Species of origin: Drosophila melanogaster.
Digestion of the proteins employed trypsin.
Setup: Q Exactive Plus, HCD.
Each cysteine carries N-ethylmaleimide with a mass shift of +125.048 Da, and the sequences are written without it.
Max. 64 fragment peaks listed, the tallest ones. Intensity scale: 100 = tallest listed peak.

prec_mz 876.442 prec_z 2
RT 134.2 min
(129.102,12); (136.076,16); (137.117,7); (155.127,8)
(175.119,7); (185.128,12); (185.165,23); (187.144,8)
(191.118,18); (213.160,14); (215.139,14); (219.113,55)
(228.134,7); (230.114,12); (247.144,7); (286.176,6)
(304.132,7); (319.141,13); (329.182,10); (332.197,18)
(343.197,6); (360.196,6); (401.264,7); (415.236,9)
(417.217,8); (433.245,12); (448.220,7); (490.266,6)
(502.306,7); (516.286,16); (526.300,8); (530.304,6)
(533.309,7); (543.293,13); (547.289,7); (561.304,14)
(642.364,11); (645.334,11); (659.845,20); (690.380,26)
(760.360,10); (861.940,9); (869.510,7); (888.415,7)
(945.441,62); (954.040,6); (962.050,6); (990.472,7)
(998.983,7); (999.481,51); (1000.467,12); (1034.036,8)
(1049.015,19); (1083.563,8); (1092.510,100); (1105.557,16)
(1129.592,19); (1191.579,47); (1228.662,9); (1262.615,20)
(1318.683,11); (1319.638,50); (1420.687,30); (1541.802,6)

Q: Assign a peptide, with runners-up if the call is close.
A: FALTGAVFGQDEDFVK(+8) (almost certain)

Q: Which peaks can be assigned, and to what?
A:
y1 +K(+8)	155.13
y3 +FV	401.26
y4 +D	516.29
y5 +E	645.33
y6 +D	760.36
y7 +Q	888.42
y8 +G	945.44
y9 +F	1092.51
y10 +V	1191.58
y11 +A	1262.62
y12 +G	1319.64
y13 +T	1420.69
b2 +FA	219.11
b3 +L	332.20
b4 +T	433.25
b5 +G	490.27
b6 +A	561.30
y1-H2O	137.12
b4-H2O	415.24
b6-H2O	543.29
b7-H2O	642.36
a2	191.12
a6	533.31
int. AL	185.13
int. LT-CO	187.14
int. LT	215.14
int. GAV	228.13
int. TGA	230.11
int. VF	247.14
int. ALT	286.18
int. TGAV	329.18
int. ALTG	343.20

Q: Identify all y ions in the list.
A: y1, y3, y4, y5, y6, y7, y8, y9, y10, y11, y12 and y13.

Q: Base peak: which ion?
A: Ion y9 is the peak at m/z 1092.510: the last 9 residues (FGQDEDFVK), charge 1+.

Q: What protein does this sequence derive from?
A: Multifunctional fusion protein (P5CDh1, Q8T3P0), residues 486 to 501.